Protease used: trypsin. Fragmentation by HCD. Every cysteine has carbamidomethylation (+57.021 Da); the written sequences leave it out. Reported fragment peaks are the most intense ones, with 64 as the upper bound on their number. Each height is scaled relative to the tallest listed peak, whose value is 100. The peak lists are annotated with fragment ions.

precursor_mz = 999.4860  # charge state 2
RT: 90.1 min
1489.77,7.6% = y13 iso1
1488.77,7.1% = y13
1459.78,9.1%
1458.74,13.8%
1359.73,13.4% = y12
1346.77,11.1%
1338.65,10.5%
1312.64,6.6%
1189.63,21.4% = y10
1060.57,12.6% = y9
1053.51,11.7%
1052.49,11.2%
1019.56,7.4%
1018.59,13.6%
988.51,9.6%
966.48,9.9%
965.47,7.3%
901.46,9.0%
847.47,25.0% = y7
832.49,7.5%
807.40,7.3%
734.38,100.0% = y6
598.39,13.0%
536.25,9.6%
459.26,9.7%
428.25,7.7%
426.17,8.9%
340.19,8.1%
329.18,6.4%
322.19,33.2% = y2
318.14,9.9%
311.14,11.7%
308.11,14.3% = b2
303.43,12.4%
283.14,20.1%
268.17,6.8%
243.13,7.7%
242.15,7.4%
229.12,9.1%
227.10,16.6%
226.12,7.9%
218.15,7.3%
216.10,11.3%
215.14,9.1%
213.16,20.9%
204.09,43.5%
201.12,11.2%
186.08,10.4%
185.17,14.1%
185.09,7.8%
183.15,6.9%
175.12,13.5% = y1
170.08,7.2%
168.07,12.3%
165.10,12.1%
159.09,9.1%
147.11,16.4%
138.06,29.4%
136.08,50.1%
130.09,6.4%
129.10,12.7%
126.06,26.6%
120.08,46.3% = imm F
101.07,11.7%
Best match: FCTTEGIENVIPLSDFR (prob. 99%)
Mods: only the fixed ones; Molecular formula: C88H136N22O29S; Precursor mass error: +0.5 ppm; Share of listed intensity explained: 31%; Neutral mass: 1996.957 Da; Order taken from the database: F1-C2, G6-I7, N9-V10, P12-D15
Looks chimeric with: YFDSFGDLSSASAIM[Oxidation]GNAK [z=2] - y1 147.11, y2 218.15, b2 311.14, b3 426.17, y5 536.25, y8 807.40, y10 965.47